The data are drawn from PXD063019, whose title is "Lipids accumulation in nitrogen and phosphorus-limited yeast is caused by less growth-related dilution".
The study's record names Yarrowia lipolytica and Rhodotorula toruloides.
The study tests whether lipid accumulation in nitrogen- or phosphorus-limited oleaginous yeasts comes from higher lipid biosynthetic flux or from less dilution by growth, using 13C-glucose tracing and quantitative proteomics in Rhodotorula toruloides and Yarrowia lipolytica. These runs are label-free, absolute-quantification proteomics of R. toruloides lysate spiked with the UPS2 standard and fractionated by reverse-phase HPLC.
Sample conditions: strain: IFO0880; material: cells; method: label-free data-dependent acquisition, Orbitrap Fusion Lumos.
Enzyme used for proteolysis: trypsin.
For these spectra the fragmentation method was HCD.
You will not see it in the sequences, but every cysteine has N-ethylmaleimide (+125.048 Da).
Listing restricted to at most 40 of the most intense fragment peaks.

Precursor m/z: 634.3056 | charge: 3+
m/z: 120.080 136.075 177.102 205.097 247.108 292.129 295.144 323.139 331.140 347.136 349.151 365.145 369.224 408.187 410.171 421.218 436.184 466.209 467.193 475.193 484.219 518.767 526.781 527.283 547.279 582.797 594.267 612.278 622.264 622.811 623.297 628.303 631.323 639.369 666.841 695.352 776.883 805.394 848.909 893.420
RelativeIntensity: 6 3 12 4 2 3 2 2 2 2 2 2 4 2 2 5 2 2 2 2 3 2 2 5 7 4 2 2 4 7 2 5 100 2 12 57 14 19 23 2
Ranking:
1) GFSGYGAPAGGPGGEGGRPPR 0.99
Elemental formula: C82H121N27O26
Monoisotopic mass: 1899.8976 Da
Share of listed intensity explained: 88%
From protein: BY PROTMAP: gi|472581792|gb|EMS19507.1| translation initiation factor eIF-4B [Rhodosporidium toruloides NP11] gi|647402528|emb|CDR48761.1| RHTO0S20e00826g1_1 [Rhodosporidium toruloides] (FGENESH: predicted gene_15.31, A0A0K3CMK3)
Protein positions: 241-261
Species: Rhodotorula toruloides
Order not shown by the fragments: G1-F2, G11-E15, G16-R18, P19-R21
Peak annotations:
369.224 y3
639.369 y6
518.767 y11²⁺
547.279 y12²⁺
582.797 y13²⁺
631.323 y14²⁺
666.841 y15²⁺
695.352 y16²⁺
776.883 y17²⁺
805.394 y18²⁺
848.909 y19²⁺
205.097 b2
292.129 b3
349.151 b4
622.811 y14-NH3²⁺
331.140 b4-H2O
622.264 b7-H2O
177.102 a2
628.303 parent-H2O³⁺
365.145 internal SGYG
120.080 Imm-F
136.075 Imm-Y